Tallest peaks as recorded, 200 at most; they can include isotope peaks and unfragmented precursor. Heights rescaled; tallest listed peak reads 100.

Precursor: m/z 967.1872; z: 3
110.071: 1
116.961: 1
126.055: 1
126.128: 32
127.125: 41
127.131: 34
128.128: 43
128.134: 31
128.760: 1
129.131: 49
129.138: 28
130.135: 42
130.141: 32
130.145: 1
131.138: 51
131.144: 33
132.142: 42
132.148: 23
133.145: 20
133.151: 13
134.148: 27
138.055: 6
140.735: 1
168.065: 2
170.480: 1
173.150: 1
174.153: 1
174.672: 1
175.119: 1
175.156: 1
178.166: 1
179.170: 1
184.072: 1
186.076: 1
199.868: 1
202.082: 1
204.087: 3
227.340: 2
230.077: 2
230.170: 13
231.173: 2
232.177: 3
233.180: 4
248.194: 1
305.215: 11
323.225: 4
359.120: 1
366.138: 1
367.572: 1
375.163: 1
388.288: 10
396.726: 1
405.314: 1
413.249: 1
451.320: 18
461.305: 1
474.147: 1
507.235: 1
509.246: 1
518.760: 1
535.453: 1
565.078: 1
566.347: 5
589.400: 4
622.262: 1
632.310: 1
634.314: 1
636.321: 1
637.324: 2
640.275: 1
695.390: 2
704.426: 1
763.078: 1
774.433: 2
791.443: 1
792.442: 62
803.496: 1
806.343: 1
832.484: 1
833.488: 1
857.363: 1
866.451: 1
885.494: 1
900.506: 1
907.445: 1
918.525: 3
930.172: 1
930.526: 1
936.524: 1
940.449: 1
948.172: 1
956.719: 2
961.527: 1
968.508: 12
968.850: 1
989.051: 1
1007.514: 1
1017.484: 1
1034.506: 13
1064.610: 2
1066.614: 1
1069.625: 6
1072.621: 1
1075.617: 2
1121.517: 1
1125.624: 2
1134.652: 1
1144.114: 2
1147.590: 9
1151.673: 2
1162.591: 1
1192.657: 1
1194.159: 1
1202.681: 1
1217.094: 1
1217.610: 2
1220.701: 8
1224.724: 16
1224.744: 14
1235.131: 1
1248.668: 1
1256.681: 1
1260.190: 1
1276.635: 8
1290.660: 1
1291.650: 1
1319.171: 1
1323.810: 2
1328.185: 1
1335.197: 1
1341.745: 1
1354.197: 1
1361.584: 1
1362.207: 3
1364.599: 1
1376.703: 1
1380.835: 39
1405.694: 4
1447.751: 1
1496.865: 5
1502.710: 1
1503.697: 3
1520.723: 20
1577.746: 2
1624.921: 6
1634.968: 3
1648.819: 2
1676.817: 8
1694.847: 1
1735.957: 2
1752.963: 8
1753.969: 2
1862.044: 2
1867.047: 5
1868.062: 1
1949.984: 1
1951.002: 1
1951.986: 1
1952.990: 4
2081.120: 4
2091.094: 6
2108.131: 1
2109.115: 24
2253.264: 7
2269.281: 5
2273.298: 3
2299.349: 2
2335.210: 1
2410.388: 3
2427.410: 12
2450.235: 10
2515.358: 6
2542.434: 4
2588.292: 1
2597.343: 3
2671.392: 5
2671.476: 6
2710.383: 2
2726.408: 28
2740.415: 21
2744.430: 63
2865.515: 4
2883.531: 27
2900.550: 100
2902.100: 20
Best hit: NDEDQK[TMTpro]IEQDGVK[TMTpro]PEDK[TMTpro]
Match probability: 99%
Other contenders: none
Modifications: a TMTpro tag on K6, a TMTpro tag on K13 and a TMTpro tag on K17; Chemical formula: C105[13C]21H206N26[15N]6O44; Calculated mass: 2898.5392 Da; Precursor mass error: +0.2 ppm; Share of listed intensity explained: 56%; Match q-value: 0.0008; Measured neutral mass: 2898.540 Da
Fragment annotation: 451.320 = y1; 566.347 = y2; 695.390 = y3; 792.442 = y4; 396.726 = y4^2+; 1224.744 = y5; 1323.810 = y6; 1380.835 = y7; 1752.963 = y10; 230.077 = b2; 359.120 = b3; 474.147 = b4; 1034.506 = b6; 1147.590 = b7; 1276.635 = b8; 774.433 = y4-H2O; 1017.484 = b6-NH3; 509.246 = b6-NH3^2+; 2091.094 = b13-NH3; 202.082 = a2; 589.400 = int(GVK[TMTpro]); 704.426 = int(DGVK[TMTpro]); 803.496 = int(QK[TMTpro]IE); 305.215 = tag ion; 126.128 = reporter ion; 127.125 = reporter ion; 127.131 = reporter ion; 128.128 = reporter ion; 128.134 = reporter ion; 129.131 = reporter ion; 129.138 = reporter ion; 130.135 = reporter ion; 130.141 = reporter ion; 130.145 = reporter ion; 131.138 = reporter ion; 131.144 = reporter ion; 132.142 = reporter ion; 132.148 = reporter ion; 133.145 = reporter ion; 133.151 = reporter ion; 134.148 = reporter ion; 1753.969 = y10 13C

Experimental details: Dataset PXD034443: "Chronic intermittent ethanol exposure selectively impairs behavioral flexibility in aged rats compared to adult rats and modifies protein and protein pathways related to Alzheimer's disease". Source species: Rattus norvegicus. Recorded for this sample: material: hippocampus; time: young adult (8 weeks old at start); tmt mix: ethanol gavage and water gavage rats; fraction: 9. Digestion enzyme: trypsin. The experiment used Q Exactive HF as its mass spectrometer.